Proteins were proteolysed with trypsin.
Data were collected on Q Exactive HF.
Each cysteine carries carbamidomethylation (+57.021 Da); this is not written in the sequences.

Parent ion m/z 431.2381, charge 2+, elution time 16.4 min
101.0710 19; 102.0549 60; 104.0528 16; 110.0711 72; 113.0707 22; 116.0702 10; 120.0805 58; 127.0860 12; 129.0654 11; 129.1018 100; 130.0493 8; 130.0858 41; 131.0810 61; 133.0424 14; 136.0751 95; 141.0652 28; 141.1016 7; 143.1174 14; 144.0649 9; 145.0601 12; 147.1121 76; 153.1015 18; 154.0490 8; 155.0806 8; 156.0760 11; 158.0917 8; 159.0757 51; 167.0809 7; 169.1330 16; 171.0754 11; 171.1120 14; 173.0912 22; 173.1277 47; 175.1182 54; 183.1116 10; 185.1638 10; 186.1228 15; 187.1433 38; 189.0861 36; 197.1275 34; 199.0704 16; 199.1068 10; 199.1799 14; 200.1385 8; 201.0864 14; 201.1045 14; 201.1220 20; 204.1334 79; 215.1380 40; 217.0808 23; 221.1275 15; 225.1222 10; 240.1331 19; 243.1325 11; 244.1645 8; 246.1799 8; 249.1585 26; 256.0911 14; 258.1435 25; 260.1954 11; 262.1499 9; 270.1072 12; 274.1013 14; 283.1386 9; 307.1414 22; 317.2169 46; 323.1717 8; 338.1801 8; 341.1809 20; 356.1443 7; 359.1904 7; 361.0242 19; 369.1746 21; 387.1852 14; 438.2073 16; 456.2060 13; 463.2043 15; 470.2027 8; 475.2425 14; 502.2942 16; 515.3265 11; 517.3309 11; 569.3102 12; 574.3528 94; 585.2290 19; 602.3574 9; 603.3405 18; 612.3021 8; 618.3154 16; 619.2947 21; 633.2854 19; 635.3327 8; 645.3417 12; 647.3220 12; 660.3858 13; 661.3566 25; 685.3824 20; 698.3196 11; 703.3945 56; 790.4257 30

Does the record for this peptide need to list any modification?
No modifications to list.

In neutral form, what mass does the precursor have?
By the relation M = (m/z − 1.00728) × 2, M is 860.462 Da.

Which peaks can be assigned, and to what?
147.1121 -> y1 +K, 204.1334 -> y2 +G, 317.2169 -> y3 +I, 517.3309 -> y5 +SL, 574.3528 -> y6 +G, 703.3945 -> y7 +E, 790.4257 -> y8 +S, 159.0757 -> b2 +AS, 129.1018 -> y1-18, 130.0858 -> y1-17, 186.1228 -> y2-18, 685.3824 -> y7-18, 141.0652 -> b2-18, 270.1072 -> b3-18, 131.0810 -> a2, 240.1331 -> int. GSL-18, 256.0911 -> int. SEG-18, 258.1435 -> int. GSL, 274.1013 -> int. SEG, 387.1852 -> int. EGSL, 102.0549 -> imm. E

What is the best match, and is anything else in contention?
ASEGSLIGK
Match probability: 99%